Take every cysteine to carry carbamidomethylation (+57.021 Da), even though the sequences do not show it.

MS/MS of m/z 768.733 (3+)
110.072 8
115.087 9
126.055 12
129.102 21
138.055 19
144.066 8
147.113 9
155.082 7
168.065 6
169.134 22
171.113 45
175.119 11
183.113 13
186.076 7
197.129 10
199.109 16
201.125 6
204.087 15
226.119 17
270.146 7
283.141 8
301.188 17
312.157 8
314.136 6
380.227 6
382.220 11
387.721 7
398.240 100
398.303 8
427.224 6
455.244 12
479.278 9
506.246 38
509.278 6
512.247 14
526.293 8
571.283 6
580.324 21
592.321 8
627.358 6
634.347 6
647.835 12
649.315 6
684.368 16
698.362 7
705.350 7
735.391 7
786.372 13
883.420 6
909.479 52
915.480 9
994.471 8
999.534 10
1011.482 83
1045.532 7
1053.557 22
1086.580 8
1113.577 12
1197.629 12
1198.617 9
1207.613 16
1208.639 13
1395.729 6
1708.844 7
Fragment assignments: 147.113 = y1, 301.188 = y3, 398.240 = y4, 526.293 = y5, 627.358 = y6, 684.368 = y7, 909.479 = y9, 455.244 = y9²⁺, 1053.557 = y21²⁺, 199.109 = b2, 580.324 = b5, 387.721 = b7²⁺, 999.534 = b9, 1113.577 = b11, 1395.729 = b14, 698.362 = b14²⁺, 129.102 = y1-H2O, 509.278 = y5-NH3, 171.113 = a2, 155.082 = int(GP), 226.119 = int(PQ), 283.141 = int(PQG), 382.220 = int(PQR), 512.247 = int(PQGTQ)
Assignment: TPPQRPPPQGGPGQPQGTQPPGK
How sure: high
Chemical formula: C100H158N32O31 | Intensity explained: 49% | Cleavages seen: 12 of 22 | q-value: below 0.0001 | Protein match: Synapsin ATP-binding domain-containing protein (G1TAJ8) | Location: 141-163 | Organism: Oryctolagus cuniculus | Observed mass: 2303.177 Da | Residues whose order the peaks leave open: T1-P2, P3-R5, P8-Q9, P12-Q14, P15-Q16, P21-G22

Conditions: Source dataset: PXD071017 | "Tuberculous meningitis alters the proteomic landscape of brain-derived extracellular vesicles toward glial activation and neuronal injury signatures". The sample is from Oryctolagus cuniculus. Experimental condition: material: brain-derived extracellular vesicles. Protein digestion was performed with trypsin. Instrument: Orbitrap Exploris 240.